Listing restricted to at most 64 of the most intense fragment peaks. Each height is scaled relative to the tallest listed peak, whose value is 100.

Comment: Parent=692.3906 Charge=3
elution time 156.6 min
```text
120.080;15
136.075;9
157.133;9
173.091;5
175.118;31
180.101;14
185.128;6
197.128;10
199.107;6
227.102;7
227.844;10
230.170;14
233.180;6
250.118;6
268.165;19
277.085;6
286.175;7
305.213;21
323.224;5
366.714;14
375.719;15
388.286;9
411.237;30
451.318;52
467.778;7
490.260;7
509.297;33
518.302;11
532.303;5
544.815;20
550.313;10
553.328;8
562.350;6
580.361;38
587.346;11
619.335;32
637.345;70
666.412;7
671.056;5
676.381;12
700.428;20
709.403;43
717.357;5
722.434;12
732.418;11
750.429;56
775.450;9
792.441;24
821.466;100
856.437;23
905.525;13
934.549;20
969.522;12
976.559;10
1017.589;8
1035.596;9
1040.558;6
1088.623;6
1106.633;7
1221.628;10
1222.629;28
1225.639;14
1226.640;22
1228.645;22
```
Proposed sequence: [TMTpro]-GTSSIAITALM[Oxidation]EEK[TMTpro] (prob. 99%)
Elemental formula: C77[13C]14H157N17[15N]4O30S | Bond coverage: 11 of 13 | Protein's organism: Homo sapiens | Observed mass: 2074.150 Da
Assignments: y1 at 451.32 | y2 at 580.36 | y3 at 709.40 | y4 at 856.44 | y5 at 969.52 | y6 at 1040.56 | b3 at 550.31 | b4 at 637.35 | b5 at 750.43 | b6 at 821.47 | b7 at 934.55 | b8 at 1035.60 | b9 at 1106.63 | y2-H2O at 562.35 | y4-CH4SO at 792.44 | y5-CH4SO at 905.53 | y6-CH4SO at 976.56 | b3-H2O at 532.30 | b4-H2O at 619.34 | b5-H2O at 732.42 | b8-H2O at 1017.59 | b9-H2O at 1088.62 | a5 at 722.43 | precursor-CH4SO+++ at 671.06 | int IA-CO at 157.13 | int TA at 173.09 | int IA at 185.13 | int AIT-H2O at 268.17 | int M[Oxidation]E at 277.09 | int AIT at 286.18 | cleaved tag at 305.21

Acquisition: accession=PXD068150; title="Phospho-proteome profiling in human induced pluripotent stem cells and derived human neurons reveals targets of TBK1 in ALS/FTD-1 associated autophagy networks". Source organism: Homo sapiens. Sample details: method: TMTpro 18-plex, Orbitrap HCD MS2. The proteins were cleaved with trypsin. Peptides were fragmented with HCD.